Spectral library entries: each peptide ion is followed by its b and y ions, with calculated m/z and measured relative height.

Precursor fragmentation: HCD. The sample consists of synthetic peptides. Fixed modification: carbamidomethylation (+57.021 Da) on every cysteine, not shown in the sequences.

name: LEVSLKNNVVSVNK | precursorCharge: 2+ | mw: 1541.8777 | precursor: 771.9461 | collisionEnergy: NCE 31
    [147.11, 36] = y1
    [243.13, 100] = b2
    [261.16, 89] = y2
    [342.20, 18] = b3
    [360.22, 25] = y3
    [429.23, 24] = b4
    [447.26, 64] = y4
    [449.75, 4] = b8 2+
    [499.29, 6] = b9 2+
    [501.29, 9] = y9 2+
    [542.32, 10] = b5
    [546.32, 28] = y5
    [557.83, 6] = y10 2+
    [592.34, 6] = b11 2+
    [601.35, 27] = y11 2+
    [641.87, 5] = b12 2+
    [645.39, 5] = y6
    [650.88, 68] = y12 2+
    [715.40, 16] = y13 2+
    [759.44, 14] = y7
    [784.46, 8] = b7
    [873.48, 49] = y8
    [898.50, 11] = b8
    [997.57, 20] = b9
    [1001.57, 43] = y9
    [1096.64, 16] = b10
    [1114.66, 19] = y10
    [1201.69, 31] = y11
    [1282.74, 6] = b12
    [1300.76, 17] = y12
    [1396.78, 5] = b13

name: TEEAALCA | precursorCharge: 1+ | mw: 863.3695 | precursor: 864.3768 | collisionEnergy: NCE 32
    [231.10, 73] = b2
    [250.09, 93] = y2
    [360.14, 72] = b3
    [363.17, 21] = y3
    [431.18, 100] = b4
    [502.21, 96] = b5
    [615.30, 21] = b6

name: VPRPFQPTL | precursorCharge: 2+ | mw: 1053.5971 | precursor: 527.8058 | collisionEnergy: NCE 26
    [132.10, 3] = y1
    [197.13, 1] = b2
    [233.15, 4] = y2
    [330.20, 49] = y3
    [353.23, 5] = b3
    [363.21, 20] = b6 2+
    [411.73, 7] = b7 2+
    [458.26, 1] = y4
    [462.26, 20] = b8 2+
    [478.27, 8] = y8 2+
    [597.35, 6] = b5
    [702.38, 2] = y6
    [725.41, 100] = b6
    [858.48, 2] = y7
    [923.51, 5] = b8
    [955.54, 4] = y8

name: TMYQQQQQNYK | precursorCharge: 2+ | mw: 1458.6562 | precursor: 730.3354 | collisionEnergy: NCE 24
    [147.11, 14] = y1
    [233.10, 46] = b2
    [310.18, 18] = y2
    [396.16, 18] = b3
    [424.22, 21] = y3
    [468.73, 2] = y7 2+
    [524.22, 13] = b4
    [532.76, 13] = y8 2+
    [552.28, 21] = y4
    [614.29, 100] = y9 2+
    [652.28, 12] = b5
    [679.81, 7] = y10 2+
    [680.34, 34] = y5
    [780.33, 9] = b6
    [808.39, 40] = y6
    [908.39, 7] = b7
    [936.45, 68] = y7
    [1036.45, 7] = b8
    [1064.51, 41] = y8
    [1150.49, 5] = b9
    [1227.58, 53] = y9
    [1313.56, 7] = b10
    [1358.62, 2] = y10

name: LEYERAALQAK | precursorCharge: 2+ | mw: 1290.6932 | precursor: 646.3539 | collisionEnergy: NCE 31
    [147.11, 66] = y1
    [218.15, 100] = y2
    [243.13, 57] = b2
    [346.21, 21] = y3
    [379.24, 8] = y7 2+
    [381.69, 3] = b6 2+
    [406.20, 5] = b3
    [417.21, 14] = b7 2+
    [443.76, 2] = y8 2+
    [459.29, 16] = y4
    [473.75, 11] = b8 2+
    [525.29, 75] = y9 2+
    [530.33, 7] = y5
    [535.24, 2] = b4
    [537.78, 19] = b9 2+
    [573.30, 7] = b10 2+
    [589.81, 31] = y10 2+
    [601.37, 10] = y6
    [691.34, 12] = b5
    [757.47, 11] = y7
    [762.38, 7] = b6
    [833.42, 50] = b7
    [886.51, 10] = y8
    [946.50, 88] = b8
    [1049.57, 33] = y9
    [1074.56, 91] = b9
    [1145.59, 52] = b10
    [1178.62, 9] = y10

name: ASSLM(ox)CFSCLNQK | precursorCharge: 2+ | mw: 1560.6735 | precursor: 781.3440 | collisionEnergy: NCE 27
    [147.11, 13] = y1
    [159.08, 5] = b2
    [246.11, 9] = b3
    [275.17, 14] = y2
    [359.19, 10] = b4
    [389.21, 39] = y3
    [502.30, 16] = y4
    [506.23, 10] = b5
    [528.73, 3] = y8 2+
    [602.25, 40] = y9 2+
    [658.79, 17] = y10 2+
    [662.33, 26] = y5
    [666.26, 3] = b6
    [702.31, 11] = y11 2+
    [745.83, 4] = y12 2+
    [749.36, 85] = y6
    [813.33, 4] = b7
    [896.43, 49] = y7
    [900.36, 3] = b8
    [1056.46, 100] = y8
    [1060.39, 1] = b9
    [1173.47, 3] = b10
    [1203.50, 59] = y9
    [1287.52, 2] = b11
    [1316.58, 5] = y10
    [1403.61, 4] = y11
    [1415.58, 3] = b12

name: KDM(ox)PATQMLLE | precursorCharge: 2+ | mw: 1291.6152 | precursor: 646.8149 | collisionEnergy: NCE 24
    [148.06, 34] = y1
    [244.13, 2] = b2
    [261.14, 91] = y2
    [374.23, 8] = y3
    [391.16, 15] = b3
    [394.68, 10] = b7 2+
    [460.20, 43] = b8 2+
    [505.27, 5] = y4
    [516.75, 73] = b9 2+
    [559.25, 10] = b5
    [573.29, 45] = b10 2+
    [660.30, 7] = b6
    [734.38, 3] = y6
    [788.36, 29] = b7
    [902.47, 7] = y8
    [919.40, 62] = b8
    [1032.49, 100] = b9
    [1145.57, 16] = b10

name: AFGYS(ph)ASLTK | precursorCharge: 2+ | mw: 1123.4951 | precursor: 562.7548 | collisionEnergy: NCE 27
    [147.11, 15] = y1
    [219.11, 38] = b2
    [248.16, 15] = y2
    [276.13, 15] = b3
    [361.24, 2] = y3
    [425.19, 4] = y7 2+
    [448.28, 5] = y4
    [453.70, 9] = y8 2+
    [519.31, 8] = y5
    [527.24, 38] = y9 2+
    [686.31, 15] = y6
    [849.38, 6] = y7
    [906.40, 100] = y8

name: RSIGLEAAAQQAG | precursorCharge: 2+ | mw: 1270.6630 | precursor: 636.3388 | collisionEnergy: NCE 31
    [147.08, 11] = y2
    [244.14, 3] = b2
    [275.14, 20] = y3
    [328.69, 4] = b6 2+
    [357.22, 6] = b3
    [364.21, 31] = b7 2+
    [399.73, 66] = b8 2+
    [403.19, 5] = y4
    [414.25, 2] = b4
    [435.25, 46] = b9 2+
    [474.23, 3] = y5
    [499.27, 16] = b10 2+
    [527.33, 19] = b5
    [563.30, 40] = b11 2+
    [598.82, 35] = b12 2+
    [616.30, 2] = y7
    [656.37, 33] = b6
    [727.41, 46] = b7
    [798.45, 100] = b8
    [869.48, 93] = b9
    [997.54, 74] = b10
    [1125.60, 9] = b11

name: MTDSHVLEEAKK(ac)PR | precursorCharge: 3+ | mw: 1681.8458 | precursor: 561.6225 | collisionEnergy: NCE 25
    [233.10, 12] = b2
    [272.17, 4] = y2
    [321.21, 20] = y5 2+
    [385.73, 6] = y6 2+
    [442.28, 8] = y3
    [450.25, 2] = y7 2+
    [506.79, 7] = y8 2+
    [521.73, 3] = b9 2+
    [556.33, 10] = y9 2+
    [570.37, 4] = y4
    [624.86, 19] = y10 2+
    [668.37, 25] = y11 2+
    [671.28, 6] = b6
    [725.89, 97] = y12 2+
    [770.45, 4] = y6
    [776.41, 100] = y13 2+
    [784.37, 3] = b7
    [899.49, 3] = y7
    [913.41, 7] = b8
    [1012.58, 3] = y8
    [1042.45, 7] = b9

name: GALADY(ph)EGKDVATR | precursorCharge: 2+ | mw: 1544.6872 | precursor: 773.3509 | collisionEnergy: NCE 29
    [129.07, 1] = b2
    [175.12, 8] = y1
    [242.15, 34] = b3
    [276.17, 9] = y2
    [313.19, 8] = b4
    [347.20, 19] = y3
    [428.21, 6] = b5
    [446.27, 26] = y4
    [559.75, 21] = y9 2+
    [561.30, 20] = y5
    [617.26, 35] = y10 2+
    [652.78, 100] = y11 2+
    [671.24, 4] = b6
    [689.39, 7] = y6
    [709.32, 58] = y12 2+
    [744.84, 9] = y13 2+
    [746.42, 33] = y7
    [800.29, 5] = b7
    [875.46, 25] = y8
    [985.40, 3] = b9
    [1100.43, 14] = b10
    [1118.49, 24] = y9
    [1199.50, 9] = b11
    [1233.51, 45] = y10
    [1270.54, 6] = b12
    [1304.55, 32] = y11
    [1417.64, 1] = y12

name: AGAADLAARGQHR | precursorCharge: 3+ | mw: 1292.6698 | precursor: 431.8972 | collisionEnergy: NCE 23
    [129.07, 31] = b2
    [175.12, 4] = y1
    [200.10, 25] = b3
    [271.14, 6] = b4
    [362.70, 6] = y6 2+
    [386.17, 3] = b5
    [398.22, 21] = y7 2+
    [454.76, 30] = y8 2+
    [512.28, 79] = y9 2+
    [547.79, 100] = y10 2+
    [583.31, 76] = y11 2+
    [611.82, 95] = y12 2+